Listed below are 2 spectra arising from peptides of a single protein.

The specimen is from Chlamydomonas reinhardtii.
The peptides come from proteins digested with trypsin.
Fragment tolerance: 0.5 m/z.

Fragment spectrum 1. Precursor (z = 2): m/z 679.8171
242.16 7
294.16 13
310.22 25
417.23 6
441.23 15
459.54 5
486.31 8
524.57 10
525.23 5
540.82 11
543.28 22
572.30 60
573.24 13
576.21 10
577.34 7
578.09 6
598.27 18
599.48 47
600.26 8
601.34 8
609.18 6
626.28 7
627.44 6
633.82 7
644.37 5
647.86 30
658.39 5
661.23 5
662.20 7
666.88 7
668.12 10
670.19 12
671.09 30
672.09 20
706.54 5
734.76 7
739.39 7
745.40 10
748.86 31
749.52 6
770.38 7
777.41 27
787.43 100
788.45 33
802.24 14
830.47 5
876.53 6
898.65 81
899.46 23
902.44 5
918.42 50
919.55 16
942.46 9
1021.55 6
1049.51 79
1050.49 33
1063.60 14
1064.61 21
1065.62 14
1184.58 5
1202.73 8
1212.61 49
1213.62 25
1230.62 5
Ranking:
- RMEIAADMMYK [high]
What each peak is: [(310.22, "y2"), (417.23, "b3"), (441.23, "y3"), (525.23, "b9(2+)"), (572.30, "y4"), (573.24, "y4+i"), (601.34, "b5"), (644.37, "a6"), (671.09, "precursor-H2O(2+)"), (770.38, "b7-NH3"), (787.43, "b7"), (788.45, "b7+i"), (918.42, "b8"), (919.55, "b8+i"), (942.46, "y8"), (1021.55, "a9"), (1049.51, "b9"), (1050.49, "b9+i"), (1212.61, "b10"), (1213.62, "b10+i")]

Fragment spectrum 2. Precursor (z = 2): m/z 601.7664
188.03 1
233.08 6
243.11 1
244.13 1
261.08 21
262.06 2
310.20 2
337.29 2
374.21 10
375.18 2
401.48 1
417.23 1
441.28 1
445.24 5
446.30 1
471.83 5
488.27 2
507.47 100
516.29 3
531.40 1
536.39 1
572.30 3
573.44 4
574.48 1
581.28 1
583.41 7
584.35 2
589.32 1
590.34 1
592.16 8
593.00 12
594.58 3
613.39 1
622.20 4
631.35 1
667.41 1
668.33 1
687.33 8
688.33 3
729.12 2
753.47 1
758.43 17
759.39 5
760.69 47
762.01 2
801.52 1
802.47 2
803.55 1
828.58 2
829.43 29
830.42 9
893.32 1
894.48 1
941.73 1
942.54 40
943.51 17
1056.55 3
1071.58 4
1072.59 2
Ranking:
- MEIAADMMYK [high]
What each peak is: [(233.08, "a2"), (261.08, "b2"), (374.21, "b3"), (375.18, "b3+i"), (441.28, "y3"), (445.24, "b4"), (446.30, "b4+i"), (471.83, "y8(2+)"), (488.27, "a5"), (516.29, "b5"), (572.30, "y4"), (593.00, "precursor-H2O(2+)"), (631.35, "b6"), (687.33, "y5"), (688.33, "y5+i"), (758.43, "y6"), (759.39, "y6+i"), (829.43, "y7"), (830.42, "y7+i"), (942.54, "y8"), (943.51, "y8+i"), (1056.55, "b9"), (1071.58, "y9"), (1072.59, "y9+i")]

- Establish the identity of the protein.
  Pyruvate dehydrogenase E1 component subunit alpha (CHLRE_07g337650v5, A0A2K3DKC3).

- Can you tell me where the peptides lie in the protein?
  RMEIAADMMYK (73-83), MEIAADMMYK (74-83).

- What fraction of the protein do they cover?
  11/396 residues (3%).